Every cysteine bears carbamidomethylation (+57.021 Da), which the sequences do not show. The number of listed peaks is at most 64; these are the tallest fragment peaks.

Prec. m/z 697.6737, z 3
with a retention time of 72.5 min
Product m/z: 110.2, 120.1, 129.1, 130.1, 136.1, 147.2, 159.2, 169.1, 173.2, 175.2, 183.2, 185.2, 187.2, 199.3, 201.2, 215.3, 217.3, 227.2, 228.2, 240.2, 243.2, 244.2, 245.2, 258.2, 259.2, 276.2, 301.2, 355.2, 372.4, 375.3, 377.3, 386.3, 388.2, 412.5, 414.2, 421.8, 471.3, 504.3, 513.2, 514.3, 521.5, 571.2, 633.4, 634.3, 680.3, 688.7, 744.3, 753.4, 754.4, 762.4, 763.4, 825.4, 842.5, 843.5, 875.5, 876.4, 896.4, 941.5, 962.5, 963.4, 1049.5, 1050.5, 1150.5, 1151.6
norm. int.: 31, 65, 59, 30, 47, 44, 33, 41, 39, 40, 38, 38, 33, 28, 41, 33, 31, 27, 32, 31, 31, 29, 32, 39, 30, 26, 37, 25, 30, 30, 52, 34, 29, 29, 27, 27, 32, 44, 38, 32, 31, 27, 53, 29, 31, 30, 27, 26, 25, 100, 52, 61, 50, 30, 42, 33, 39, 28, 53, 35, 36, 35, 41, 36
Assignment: VN[Deamidated]ANIGNSAVTSSIEEEVEK
Probability correct: 0.95
Alternative assignments: none in contention
Calculated mass: 2090.0015 Da; Mass error: -1.1 ppm; Share of listed intensity explained: 43%; Bonds covered: 13 of 19; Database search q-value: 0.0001; Precursor neutral mass: 2089.999 Da; Order not shown by the fragments: V1-N2, A3-I5, G6-A9
Peak identities: 129.1 y1-H2O, 147.2 y1, 187.2 a2, 215.3 b2, 258.2 a3, 276.2 y2, 375.3 y3, 421.8 b9++, 471.3 b10++, 504.3 y4, 513.2 b5, 633.4 y5, 634.3 y5 isotope, 753.4 b8-H2O, 762.4 y6, 763.4 y6 isotope, 842.5 b9, 843.5 b9 isotope, 875.5 y7, 941.5 b10, 962.5 y8, 963.4 y8 isotope, 1049.5 y9, 1150.5 y10, 1151.6 y10 isotope

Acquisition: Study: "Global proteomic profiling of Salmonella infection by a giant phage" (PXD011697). Conditions of this sample: organism: Salmonella enterica serovar Typhimurium; material: cells; medium: M9CA medium with glucose. The peptides come from proteins digested with trypsin. Spectra were acquired on Orbitrap Fusion Lumos. Expect fragment mass errors of up to 0.5 m/z.